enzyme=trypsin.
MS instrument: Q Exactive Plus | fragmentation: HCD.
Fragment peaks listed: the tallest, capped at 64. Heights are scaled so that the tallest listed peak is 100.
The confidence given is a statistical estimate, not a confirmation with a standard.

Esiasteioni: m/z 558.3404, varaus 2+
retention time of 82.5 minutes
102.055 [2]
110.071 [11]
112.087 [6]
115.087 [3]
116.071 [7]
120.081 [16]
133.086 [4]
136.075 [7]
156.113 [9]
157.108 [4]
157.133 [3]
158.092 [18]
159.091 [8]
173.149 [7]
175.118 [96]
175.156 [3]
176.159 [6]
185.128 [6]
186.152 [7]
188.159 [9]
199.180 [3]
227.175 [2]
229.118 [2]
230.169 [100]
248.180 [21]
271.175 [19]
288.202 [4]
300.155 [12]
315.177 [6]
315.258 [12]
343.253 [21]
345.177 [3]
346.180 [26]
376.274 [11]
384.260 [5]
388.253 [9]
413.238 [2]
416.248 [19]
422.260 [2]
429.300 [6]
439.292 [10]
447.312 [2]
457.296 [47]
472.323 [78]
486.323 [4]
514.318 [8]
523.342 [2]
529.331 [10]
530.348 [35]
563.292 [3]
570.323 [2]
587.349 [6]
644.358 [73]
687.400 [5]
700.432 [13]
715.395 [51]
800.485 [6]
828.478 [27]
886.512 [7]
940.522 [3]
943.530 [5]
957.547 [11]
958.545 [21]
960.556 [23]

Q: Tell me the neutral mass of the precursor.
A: By the relation M = (m/z − 1.00728) × 2, M is 1114.666 Da.

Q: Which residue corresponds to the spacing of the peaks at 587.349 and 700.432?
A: The gap is 113.083, which matches leucine or isoleucine (L/I), residue mass 113.084.

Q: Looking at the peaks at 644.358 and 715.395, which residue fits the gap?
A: Gap of 71.037 observed, consistent with residue mass 71.037 for alanine (A).

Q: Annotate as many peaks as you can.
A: 175.12 y1; 288.20 y2; 472.32 y4; 587.35 y5; 700.43 y6; 416.25 b1; 529.33 b2; 644.36 b3; 715.40 b4; 828.48 b5; 157.11 y1-H2O; 158.09 y1-NH3; 271.18 y2-NH3; 384.26 y3-NH3; 570.32 y5-NH3; 388.25 a1; 687.40 a4; 800.49 a5; 157.13 int. AL-CO; 185.13 int. AL; 199.18 int. LI-CO; 227.18 int. LI; 229.12 int. LD; 300.16 int. LDA; 413.24 int. LDAL; 112.09 imm. R-NH3; 159.09 imm. W; 230.17 cleaved tag

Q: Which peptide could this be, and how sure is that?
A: [+229.1629]-WLDALIR (99%)

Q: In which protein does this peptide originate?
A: Phosphatidylinositol 3,4,5-trisphosphate-dependent Rac exchanger 1 protein (Prex1, Q69ZK0), residues 378 to 384.